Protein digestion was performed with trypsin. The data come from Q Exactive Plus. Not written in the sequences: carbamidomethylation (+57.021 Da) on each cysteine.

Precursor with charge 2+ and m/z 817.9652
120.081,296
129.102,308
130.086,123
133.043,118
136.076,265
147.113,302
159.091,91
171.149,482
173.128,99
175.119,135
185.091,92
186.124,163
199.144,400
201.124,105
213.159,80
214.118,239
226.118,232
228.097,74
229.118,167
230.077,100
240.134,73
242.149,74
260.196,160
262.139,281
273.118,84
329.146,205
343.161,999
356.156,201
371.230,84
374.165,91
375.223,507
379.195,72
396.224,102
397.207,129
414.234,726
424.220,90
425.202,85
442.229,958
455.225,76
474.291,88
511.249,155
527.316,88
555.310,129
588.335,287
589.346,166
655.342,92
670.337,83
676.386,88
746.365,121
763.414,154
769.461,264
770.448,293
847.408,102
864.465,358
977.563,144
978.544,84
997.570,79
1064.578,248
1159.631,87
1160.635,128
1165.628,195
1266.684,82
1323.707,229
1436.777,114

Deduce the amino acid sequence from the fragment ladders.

Precursor record: m/z 817.9652 | charge 2+ | neutral mass 1633.916 Da.

Starting from water plus a proton (19.018), the y series reads from the C-terminus:
y1 147.113: +128.095 = K
y2 260.196: +113.083 = L/I
y 589.346: +329.150 = an unresolved gap
y 676.386: +87.040 = S
y 763.414: +87.028 = S
y 864.465: +101.051 = T
y 977.563: +113.098 = L/I
y 1064.578: +87.015 = S
y 1165.628: +101.050 = T
y 1266.684: +101.056 = T
y 1323.707: +57.023 = G
y 1436.777: +113.070 = L/I
Mass difference, last y ion to MH+: 198.15 = possibly V + V

Putting the steps together: {198.15}LGTTSLTSS{329.150}LK. This is not a full sequence. L stands for leucine or isoleucine, which have the same mass.

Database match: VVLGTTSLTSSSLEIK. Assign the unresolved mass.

- VV: calculated 198.137, observed 198.15
- SLE: calculated 329.159, observed 329.150
Calculated mass 1633.914 Da; observed 1633.916 Da.

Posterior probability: 99%
Peak annotations:
ion	m/z
y1	147.11
y2	260.20
y5	589.35
y6	676.39
y7	763.41
y8	864.47
y9	977.56
y10	1064.58
y11	1165.63
y12	1266.68
y13	1323.71
y14	1436.78
b2	199.14
y1-H2O	129.10
y1-NH3	130.09
y3-H2O	371.23
y8-NH3++	424.22
a2	171.15